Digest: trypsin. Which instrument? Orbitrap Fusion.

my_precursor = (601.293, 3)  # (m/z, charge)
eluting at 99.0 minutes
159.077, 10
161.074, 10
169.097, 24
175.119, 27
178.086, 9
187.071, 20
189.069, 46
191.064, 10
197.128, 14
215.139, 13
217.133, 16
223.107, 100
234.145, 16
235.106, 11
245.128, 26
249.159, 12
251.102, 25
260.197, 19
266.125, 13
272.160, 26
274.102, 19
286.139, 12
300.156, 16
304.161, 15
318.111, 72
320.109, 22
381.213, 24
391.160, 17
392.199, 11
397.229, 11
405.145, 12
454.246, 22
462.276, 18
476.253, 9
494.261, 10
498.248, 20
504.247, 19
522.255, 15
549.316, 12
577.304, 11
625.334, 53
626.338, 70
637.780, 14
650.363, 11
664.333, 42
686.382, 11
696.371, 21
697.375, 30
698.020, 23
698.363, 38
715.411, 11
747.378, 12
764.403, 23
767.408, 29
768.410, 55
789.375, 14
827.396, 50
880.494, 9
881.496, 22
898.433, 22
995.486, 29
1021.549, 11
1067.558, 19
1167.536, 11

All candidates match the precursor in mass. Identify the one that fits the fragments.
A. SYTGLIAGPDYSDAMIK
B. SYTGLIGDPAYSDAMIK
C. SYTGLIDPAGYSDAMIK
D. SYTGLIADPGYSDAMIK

Answer B: SYTGLIGDPAYSDAMIK.

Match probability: 99%
Fragment annotation: y2 +IK (260.197), y4 +AM (462.276), y5 +D (577.304), y6 +S (664.333), y7 +Y (827.396), y8 +A (898.433), y9 +P (995.486), y9(2+) (498.248), y11 +GD (1167.536), b2 +SY (251.102), b5 +TGL (522.255), b4-H2O (391.160), b5-H2O (504.247), b8-H2O (789.375), a2 (223.107), a5 (494.261), TGL internal (272.160), SDA internal (274.102), IGD internal (286.139), DAM internal (318.111), SDAM internal (405.145)